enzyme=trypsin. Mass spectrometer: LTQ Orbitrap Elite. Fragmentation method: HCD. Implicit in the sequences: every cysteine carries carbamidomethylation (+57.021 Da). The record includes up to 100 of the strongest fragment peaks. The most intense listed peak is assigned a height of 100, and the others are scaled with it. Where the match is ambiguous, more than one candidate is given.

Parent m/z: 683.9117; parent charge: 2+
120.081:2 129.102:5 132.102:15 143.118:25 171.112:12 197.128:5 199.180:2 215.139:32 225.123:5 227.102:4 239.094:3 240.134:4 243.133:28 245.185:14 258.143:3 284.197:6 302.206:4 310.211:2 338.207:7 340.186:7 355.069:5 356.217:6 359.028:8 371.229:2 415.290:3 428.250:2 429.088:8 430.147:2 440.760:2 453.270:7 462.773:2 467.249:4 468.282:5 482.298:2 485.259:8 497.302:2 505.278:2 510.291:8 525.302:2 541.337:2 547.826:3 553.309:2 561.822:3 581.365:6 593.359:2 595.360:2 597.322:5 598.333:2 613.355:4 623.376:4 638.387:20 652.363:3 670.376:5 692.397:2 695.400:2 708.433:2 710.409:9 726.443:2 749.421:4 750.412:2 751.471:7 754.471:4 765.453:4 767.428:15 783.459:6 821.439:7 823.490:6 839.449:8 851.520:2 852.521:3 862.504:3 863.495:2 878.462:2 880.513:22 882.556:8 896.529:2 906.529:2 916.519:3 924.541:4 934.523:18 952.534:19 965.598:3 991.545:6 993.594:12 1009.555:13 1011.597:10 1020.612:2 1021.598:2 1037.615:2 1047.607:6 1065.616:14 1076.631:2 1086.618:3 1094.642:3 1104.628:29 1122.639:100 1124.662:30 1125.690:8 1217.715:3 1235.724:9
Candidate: ELLEKPEILGII, probability 95%
Modified residues: none
Calculated mass: 1365.8119 Da
Explained intensity: 65%
Observed mass: 1365.809 Da
Fragment ions:
| m/z | ion |
|---|---|
| 1122.639 | b10 |
| 215.139 | a2 |
| 1104.628 | b10-H2O |
| 243.133 | b2 |
| 143.118 | internal LG-CO |
| 952.534 | b8 |
| 934.523 | b8-H2O |
| 132.102 | y1 |
| 1065.616 | b9 |
| 245.185 | y2 |
| 993.594 | y9-H2O |
| 171.112 | internal LG |
| 1011.597 | y9 |
| 1235.724 | b11 |
| 710.409 | b6 |
| 882.556 | y8 |
| 510.291 | internal PEILG |
| 839.449 | b7 |
| 485.259 | b4 |
| 338.207 | b3-H2O |
| 340.186 | internal PEI |
| 821.439 | b7-H2O |
| 453.270 | internal PEIL |
| 356.217 | b3 |
| 1047.607 | b9-H2O |
| 284.197 | y3-H2O |
| 225.123 | b2-H2O |
| 468.282 | internal LEKP |
| 467.249 | b4-H2O |
| 623.376 | internal PEILGI |
| 754.471 | y7 |
| 613.355 | b5 |
| 227.102 | internal PE |
| 302.206 | y3 |
| 924.541 | a8 |
| 240.134 | internal EK-H2O |
| 561.822 | b10²⁺ |
| 1094.642 | a10 |
| 1217.715 | b11-H2O |
| 258.143 | internal EK |
| 415.290 | y4 |
| 371.229 | internal LEK |
| 692.397 | b6-H2O |
| 1037.615 | a9 |
| 497.302 | y9-H2O²⁺ |
| 553.309 | b10-NH3²⁺ |